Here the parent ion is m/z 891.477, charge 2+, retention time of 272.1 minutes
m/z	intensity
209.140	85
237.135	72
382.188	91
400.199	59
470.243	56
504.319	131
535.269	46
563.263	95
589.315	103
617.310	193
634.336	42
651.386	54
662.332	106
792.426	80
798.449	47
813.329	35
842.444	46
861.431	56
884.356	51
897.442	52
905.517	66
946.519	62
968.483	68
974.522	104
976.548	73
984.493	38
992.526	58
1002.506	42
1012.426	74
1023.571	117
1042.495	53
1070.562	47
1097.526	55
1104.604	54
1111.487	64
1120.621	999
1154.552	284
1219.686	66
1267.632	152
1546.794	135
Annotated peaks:
y4 504.319
y5 651.386
y6 798.449
y8 1023.571
y9 1120.621
y10 1219.686
b2 237.135
b3 400.199
b4 563.263
b5 662.332
b8 984.493
b3-18 382.188
a2 209.140
a4 535.269
a5 634.336
int. PPQF 470.243
int. PPQFF 617.310
Shortlist:
1. HVYYVPPQFFPFLK: 0.99
Theoretical neutral mass: 1780.9341 Da; Explained intensity: 56%; Bonds covered: 8 of 13; Source protein: Putative transmembrane protein (BN1205_025590, B6KJ93); Taxon: Toxoplasma gondii; Precursor neutral mass: 1780.939 Da; Stretches of unproven order: H1-V2, P7-Q8, P11-K14

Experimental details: The study covers Homo sapiens and Toxoplasma gondii RH. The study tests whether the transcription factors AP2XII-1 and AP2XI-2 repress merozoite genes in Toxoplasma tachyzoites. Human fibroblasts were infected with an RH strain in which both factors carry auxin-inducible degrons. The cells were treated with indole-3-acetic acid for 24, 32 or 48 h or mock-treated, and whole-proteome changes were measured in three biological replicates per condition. Sample details: strain: RH AP2XII-1 mAID / AP2XI-2 mAID; material: infected human foreskin fibroblast cells; genotype: AP2XII-1 and AP2XI-2 conditional double knockdown (auxin-inducible degron); treatment: indole-3-acetic acid (AP2 depletion); time: 48 h; medium: DMEM with 10% fetal bovine serum. Digest: trypsin. Mass spectrometer used: Q Exactive HF.